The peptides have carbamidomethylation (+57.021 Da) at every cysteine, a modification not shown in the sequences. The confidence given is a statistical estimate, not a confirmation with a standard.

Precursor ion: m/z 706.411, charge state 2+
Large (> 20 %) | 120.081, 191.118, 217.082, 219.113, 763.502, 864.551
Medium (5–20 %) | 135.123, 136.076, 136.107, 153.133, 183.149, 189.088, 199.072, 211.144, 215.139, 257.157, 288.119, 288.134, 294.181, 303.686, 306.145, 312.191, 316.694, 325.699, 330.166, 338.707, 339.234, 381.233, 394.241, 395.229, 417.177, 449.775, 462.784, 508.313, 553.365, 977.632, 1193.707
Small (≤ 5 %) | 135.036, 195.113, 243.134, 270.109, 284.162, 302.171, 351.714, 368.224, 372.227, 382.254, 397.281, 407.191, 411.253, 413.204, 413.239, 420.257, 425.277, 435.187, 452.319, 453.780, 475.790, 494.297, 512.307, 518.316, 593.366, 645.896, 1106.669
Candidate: FASEITPITISVK(+6)
Est. probability: 0.99
Modified residues: a heavy SILAC label on K13
Theoretical neutral mass: 1410.8066 Da
Intensity explained: 75%
Cleavages seen: 9 of 12
From protein: Acetyl-CoA acetyltransferase, mitochondrial (Acat1, Q8QZT1)
Residues: 228-240
Organism: Mus musculus
Order not shown by the fragments: F1-A2, P7-I8, S11-V12
Fragment annotation: 120.081 -> F immonium; 135.123 -> y1-H2O; 136.107 -> y1-NH3; 153.133 -> y1; 183.149 -> internal PI-CO; 189.088 -> internal SE-CO; 191.118 -> a2; 199.072 -> internal SE-H2O; 211.144 -> internal PI; 215.139 -> internal IT; 217.082 -> internal SE; 219.113 -> b2; 243.134 -> internal EI; 270.109 -> internal ASE-H2O; 284.162 -> internal TIS-H2O; 288.119 -> internal ASE; 288.134 -> b3-H2O; 294.181 -> internal ITP-H2O; 302.171 -> internal TIS; 306.145 -> b3; 312.191 -> internal ITP; 330.166 -> internal SEI; 339.234 -> y3; 382.254 -> y7(2+); 407.191 -> a4; 413.239 -> internal TPIT; 417.177 -> b4-H2O; 425.277 -> internal ITPI; 435.187 -> b4; 452.319 -> y4; 512.307 -> internal PITIS; 553.365 -> y5; 763.502 -> y7; 864.551 -> y8; 977.632 -> y9; 1106.669 -> y10; 1193.707 -> y11

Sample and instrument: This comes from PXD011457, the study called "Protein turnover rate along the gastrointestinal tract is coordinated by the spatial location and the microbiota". The specimen is from Mus musculus. Experimental condition: treatment: germ-free. Proteins were cut into peptides with trypsin. Precursors were fragmented using HCD.